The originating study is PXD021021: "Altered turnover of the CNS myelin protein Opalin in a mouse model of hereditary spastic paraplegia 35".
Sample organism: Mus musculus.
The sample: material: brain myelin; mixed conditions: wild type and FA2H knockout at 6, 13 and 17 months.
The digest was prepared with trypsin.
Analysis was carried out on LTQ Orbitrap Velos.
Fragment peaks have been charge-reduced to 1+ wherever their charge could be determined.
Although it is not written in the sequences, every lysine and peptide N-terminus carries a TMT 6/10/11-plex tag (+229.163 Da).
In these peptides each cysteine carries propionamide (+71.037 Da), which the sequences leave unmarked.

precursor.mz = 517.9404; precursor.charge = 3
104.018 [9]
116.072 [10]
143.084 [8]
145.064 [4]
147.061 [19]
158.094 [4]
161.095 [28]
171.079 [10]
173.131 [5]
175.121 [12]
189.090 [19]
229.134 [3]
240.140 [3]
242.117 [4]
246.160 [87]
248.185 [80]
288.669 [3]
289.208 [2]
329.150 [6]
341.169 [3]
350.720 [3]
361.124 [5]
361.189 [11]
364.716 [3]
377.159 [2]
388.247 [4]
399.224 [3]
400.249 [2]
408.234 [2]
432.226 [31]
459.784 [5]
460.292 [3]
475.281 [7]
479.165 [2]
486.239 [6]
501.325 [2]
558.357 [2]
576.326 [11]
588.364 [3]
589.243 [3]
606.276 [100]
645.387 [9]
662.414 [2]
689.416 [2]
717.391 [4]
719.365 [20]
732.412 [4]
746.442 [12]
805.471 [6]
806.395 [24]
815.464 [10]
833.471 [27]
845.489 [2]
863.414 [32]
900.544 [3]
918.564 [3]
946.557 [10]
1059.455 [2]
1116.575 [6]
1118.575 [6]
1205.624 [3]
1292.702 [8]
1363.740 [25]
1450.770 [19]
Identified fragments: 145.064: int GS, 158.094: y1-NH3, 175.121: y1, 229.134: y2-NH3, 246.160: y2, 361.124: int CAD, 361.189: y3, 400.249: b2-H2O, 432.226: y4, 576.326: b4, 589.243: y5-NH3, 606.276: y5, 689.416: b5, 719.365: y6, 746.442: b6, 805.471: a7, 806.395: y7, 815.464: b7-H2O, 833.471: b7, 863.414: y8, 918.564: a8, 946.557: b8, 1116.575: y11-H2O
ID: TSASIGSLCADAR
Estimated confidence: 99%
Chemical formula: C60[13C]4H111N18[15N]O23S
Precursor error: +4.4 ppm
Cleavages seen: 9 of 12
Organism: Mus musculus
Precursor neutral mass: 1550.799 Da